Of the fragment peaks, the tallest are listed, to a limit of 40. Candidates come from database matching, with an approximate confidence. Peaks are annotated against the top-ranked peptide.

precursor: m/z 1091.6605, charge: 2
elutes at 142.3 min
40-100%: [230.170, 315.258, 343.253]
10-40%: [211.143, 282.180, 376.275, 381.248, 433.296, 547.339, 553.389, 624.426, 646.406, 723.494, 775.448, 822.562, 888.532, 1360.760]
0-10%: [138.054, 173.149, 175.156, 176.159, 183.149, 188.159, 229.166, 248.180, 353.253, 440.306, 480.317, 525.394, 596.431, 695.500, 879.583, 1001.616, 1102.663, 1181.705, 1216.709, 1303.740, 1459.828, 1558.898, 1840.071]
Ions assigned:
y1: 376.275
y2: 433.296
y3: 547.339
y4: 646.406
y5: 775.448
y6: 888.532
y7: 1001.616
y8: 1102.663
y9: 1216.709
y10: 1303.740
y11: 1360.760
y12: 1459.828
y13: 1558.898
y16: 1840.071
b1: 343.253
b2: 440.306
b3: 553.389
b4: 624.426
b5: 723.494
b6: 822.562
b7: 879.583
b10: 1181.705
a1: 315.258
a3: 525.394
a4: 596.431
a5: 695.500
int(PL-28): 183.149
int(PL): 211.143
int(PLA): 282.180
int(PLAV): 381.248
int(PLAVV): 480.317
tag ion: 230.170
First choice: [+229.1629]-LPLAVVGSNTIIEVNGK[+229.1629]
Confidence in the match: 99%
Modified residues: a TMT 6/10/11-plex tag on the N-terminus and a TMT 6/10/11-plex tag on K17 | Calculated monoisotopic mass: 2181.3138 Da | Error: -3.4 ppm | Backbone bonds with an ion: 16 of 16 | Observed mass: 2181.306 Da | Stretches of unproven order: none

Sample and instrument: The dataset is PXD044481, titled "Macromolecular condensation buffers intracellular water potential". The sample was taken from Mus musculus. Sample details: material: primary lung fibroblasts; tmt channels: control, hypoosmotic, hyperosmotic, low temperature, high temperature (duplicates) mixed in one run. Cleavage enzyme: trypsin. Acquisition: HCD on Q Exactive.